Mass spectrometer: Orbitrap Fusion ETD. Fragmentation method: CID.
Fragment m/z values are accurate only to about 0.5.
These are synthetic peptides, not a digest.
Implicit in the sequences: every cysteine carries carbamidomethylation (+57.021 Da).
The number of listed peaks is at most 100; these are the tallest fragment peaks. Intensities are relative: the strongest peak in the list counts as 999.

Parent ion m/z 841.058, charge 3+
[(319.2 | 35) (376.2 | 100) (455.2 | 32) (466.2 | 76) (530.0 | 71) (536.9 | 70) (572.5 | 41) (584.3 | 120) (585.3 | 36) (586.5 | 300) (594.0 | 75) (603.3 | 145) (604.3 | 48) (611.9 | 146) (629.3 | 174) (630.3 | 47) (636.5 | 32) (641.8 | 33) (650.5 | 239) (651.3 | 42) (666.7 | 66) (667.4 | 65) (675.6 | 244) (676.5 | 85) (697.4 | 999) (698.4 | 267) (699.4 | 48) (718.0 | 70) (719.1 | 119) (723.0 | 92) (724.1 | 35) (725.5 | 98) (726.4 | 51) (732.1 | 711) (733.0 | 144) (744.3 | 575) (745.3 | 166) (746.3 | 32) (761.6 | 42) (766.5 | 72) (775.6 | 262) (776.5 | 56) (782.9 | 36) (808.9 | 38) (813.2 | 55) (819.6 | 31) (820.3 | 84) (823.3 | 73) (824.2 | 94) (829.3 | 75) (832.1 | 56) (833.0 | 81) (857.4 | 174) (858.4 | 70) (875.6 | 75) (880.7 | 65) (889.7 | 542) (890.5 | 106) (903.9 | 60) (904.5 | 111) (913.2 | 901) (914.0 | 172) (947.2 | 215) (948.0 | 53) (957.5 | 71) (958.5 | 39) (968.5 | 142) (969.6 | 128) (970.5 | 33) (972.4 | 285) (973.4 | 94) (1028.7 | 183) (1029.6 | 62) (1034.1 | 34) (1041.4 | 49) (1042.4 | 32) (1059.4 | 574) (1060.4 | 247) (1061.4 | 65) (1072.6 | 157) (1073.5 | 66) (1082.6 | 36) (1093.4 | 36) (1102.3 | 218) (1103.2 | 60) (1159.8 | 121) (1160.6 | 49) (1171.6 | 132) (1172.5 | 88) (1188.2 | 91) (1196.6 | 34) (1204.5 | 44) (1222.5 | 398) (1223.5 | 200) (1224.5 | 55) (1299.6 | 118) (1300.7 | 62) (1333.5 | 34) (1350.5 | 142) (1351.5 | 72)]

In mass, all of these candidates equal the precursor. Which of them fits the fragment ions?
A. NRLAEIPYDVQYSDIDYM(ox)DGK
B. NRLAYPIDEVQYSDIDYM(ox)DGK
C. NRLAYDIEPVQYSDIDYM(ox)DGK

Answer: A
Compare the matched b and y ions: 37 for A, 32 for B and 32 for C.

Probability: 99%
Peaks accounted for: y3 319.2, b4 455.2, y4 466.2, b5 584.3, b5 13C 585.3, b10^2 586.5, y10^2 611.9, y5 629.3, y5 13C 630.3, b11^2 650.5, b6 697.4, b6 13C 698.4, b12-H2O^2 723.0, y12^2 725.5, b12^2 732.1, y6 744.3, y6 13C 745.3, b13^2 775.6, y13^2 782.9, b14^2 833.0, y7 857.4, y7 13C 858.4, b15^2 889.7, y15^2 913.2, b16^2 947.2, b8 957.5, b8 13C 958.5, y8 972.4, y8 13C 973.4, b17^2 1028.7, y17^2 1034.1, y9-H2O 1041.4, y9 1059.4, y9 13C 1060.4, b9 1072.6, b9 13C 1073.5, b18^2 1102.3, b19^2 1159.8, b10 1171.6, b10 13C 1172.5, b20^2 1188.2, y10 1222.5, y10 13C 1223.5, b11 1299.6, b11 13C 1300.7, y11-NH3 1333.5, y11 1350.5, y11 13C 1351.5